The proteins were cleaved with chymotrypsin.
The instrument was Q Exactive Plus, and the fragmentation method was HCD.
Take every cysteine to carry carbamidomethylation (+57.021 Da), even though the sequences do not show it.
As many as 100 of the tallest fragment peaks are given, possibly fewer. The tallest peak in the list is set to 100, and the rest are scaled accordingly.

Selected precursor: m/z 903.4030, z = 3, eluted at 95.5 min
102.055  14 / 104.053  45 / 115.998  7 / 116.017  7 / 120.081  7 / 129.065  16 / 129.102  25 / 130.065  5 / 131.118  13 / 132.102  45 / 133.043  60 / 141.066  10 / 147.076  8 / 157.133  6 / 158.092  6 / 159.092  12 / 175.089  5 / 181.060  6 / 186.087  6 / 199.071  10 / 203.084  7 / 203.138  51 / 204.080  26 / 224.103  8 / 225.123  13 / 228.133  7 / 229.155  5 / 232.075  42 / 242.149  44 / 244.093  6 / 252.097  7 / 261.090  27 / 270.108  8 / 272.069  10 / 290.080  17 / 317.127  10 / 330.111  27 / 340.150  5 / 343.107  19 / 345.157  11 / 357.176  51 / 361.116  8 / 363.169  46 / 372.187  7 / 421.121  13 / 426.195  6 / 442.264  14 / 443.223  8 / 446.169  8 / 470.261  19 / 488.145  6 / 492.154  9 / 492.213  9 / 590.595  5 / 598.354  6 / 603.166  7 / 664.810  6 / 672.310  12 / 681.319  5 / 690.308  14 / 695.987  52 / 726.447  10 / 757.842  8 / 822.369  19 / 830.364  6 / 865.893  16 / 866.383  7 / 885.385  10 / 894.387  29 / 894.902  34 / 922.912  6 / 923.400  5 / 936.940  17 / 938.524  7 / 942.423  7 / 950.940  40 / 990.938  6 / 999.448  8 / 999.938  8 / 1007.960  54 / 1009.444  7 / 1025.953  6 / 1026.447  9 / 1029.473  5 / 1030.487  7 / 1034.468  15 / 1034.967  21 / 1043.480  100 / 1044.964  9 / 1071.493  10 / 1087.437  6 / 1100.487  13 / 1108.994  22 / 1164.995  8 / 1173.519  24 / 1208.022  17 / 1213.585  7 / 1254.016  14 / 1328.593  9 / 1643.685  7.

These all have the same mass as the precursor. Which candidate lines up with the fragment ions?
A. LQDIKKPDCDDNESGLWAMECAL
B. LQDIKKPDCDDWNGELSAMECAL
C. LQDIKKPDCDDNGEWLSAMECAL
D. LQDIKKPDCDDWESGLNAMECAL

Choice D (LQDIKKPDCDDWESGLNAMECAL). b and y ions with a match: 17 for A, 18 for B, 17 for C and 20 for D.

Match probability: 99%
Fragment matches: 102.055 (immonium E), 104.053 (immonium M), 132.102 (y1), 133.043 (immonium C(cam)), 158.092 (int NA-CO), 159.092 (immonium W), 175.089 (int AM-CO), 186.087 (int NA), 203.084 (int AM), 203.138 (y2), 204.080 (int CA-CO), 225.123 (b2-NH3), 228.133 (int LN), 232.075 (int CA), 242.149 (b2), 244.093 (int QD), 261.090 (int ME), 272.069 (int EC-H2O), 290.080 (int EC), 317.127 (int NAM), 340.150 (b3-NH3), 343.107 (int ECA-H2O), 345.157 (y3-H2O), 357.176 (b3), 361.116 (int ECA), 363.169 (y3), 372.187 (int SGLN), 421.121 (int MEC), 442.264 (a4), 446.169 (int NAME), 470.261 (b4), 488.145 (int PDCD), 492.154 (int AMEC), 492.213 (y4), 598.354 (b5), 603.166 (int PDCDD), 664.810 (b11++), 726.447 (b6), 757.842 (b12++), 822.369 (b13++), 865.893 (b14++), 885.385 (b15-H2O++), 938.524 (b8), 942.423 (b16-NH3++), 950.940 (b16++), 999.448 (b17-NH3++), 1007.960 (b17++), 1034.468 (b18-H2O++), 1034.967 (b18-NH3++), 1043.480 (b18++), 1100.487 (b19-NH3++), 1108.994 (b19++), 1173.519 (b20++), 1213.585 (b10)